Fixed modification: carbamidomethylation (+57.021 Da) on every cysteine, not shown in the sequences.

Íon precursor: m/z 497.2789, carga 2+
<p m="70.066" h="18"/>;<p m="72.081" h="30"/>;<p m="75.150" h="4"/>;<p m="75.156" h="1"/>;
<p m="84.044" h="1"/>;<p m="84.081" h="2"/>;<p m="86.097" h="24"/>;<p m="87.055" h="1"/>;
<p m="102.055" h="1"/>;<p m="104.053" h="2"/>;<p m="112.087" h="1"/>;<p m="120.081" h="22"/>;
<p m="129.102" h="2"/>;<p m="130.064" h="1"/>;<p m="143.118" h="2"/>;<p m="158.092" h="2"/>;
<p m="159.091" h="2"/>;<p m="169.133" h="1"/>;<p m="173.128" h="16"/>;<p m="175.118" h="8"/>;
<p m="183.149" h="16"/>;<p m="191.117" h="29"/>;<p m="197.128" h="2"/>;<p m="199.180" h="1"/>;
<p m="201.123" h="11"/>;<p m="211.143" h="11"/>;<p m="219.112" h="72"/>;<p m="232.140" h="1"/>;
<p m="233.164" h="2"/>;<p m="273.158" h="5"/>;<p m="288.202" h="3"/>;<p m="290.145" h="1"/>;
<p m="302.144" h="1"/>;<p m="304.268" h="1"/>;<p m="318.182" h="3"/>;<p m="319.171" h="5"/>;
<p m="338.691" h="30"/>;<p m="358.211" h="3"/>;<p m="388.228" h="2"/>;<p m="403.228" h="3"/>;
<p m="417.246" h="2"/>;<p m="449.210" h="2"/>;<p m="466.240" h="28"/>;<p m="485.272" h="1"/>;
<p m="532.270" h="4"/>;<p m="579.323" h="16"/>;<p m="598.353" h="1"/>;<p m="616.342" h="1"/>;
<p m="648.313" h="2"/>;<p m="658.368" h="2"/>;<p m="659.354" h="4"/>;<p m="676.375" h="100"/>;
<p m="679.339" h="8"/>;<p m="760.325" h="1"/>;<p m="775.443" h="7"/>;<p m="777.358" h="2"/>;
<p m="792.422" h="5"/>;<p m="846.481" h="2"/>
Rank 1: FAVPLFSGR (0.99)
PTMs: none
Elemental formula: C48H72N12O11
Precursor error: -1.1 ppm
Matched intensity: 83%
Backbone bonds with an ion: 8 of 8
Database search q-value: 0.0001
Source protein: Rhoptry kinase family protein ROP39 (TGGT1_262050, S7UY96)
Protein positions: 333-341
Observed mass: 992.543 Da
Ions assigned:
y6 676.38
b2 219.11
y6^2 338.69
V immonium 72.08
a2 191.12
y4 466.24
L/I immonium 86.10
F immonium 120.08
P immonium 70.07
y5 579.32
internal PL-CO 183.15
internal PL 211.14
y1 175.12
y7 775.44
y3 319.17
y6-NH3 659.35
internal PLF 358.21
b3 318.18
y6-H2O 658.37
y7^2 388.23
y4-NH3 449.21
y8 846.48
y1-NH3 158.09
internal VP 197.13
internal VP-CO 169.13
y3-NH3 302.14
R-NH3 immonium 112.09
y2 232.14

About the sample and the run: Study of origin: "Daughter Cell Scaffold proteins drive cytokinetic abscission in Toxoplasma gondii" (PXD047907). The sample material stems from Toxoplasma gondii GT1. Sample details: material: tachyzoites. The proteins underwent trypsin digestion. Measurements were performed with Q Exactive as the instrument.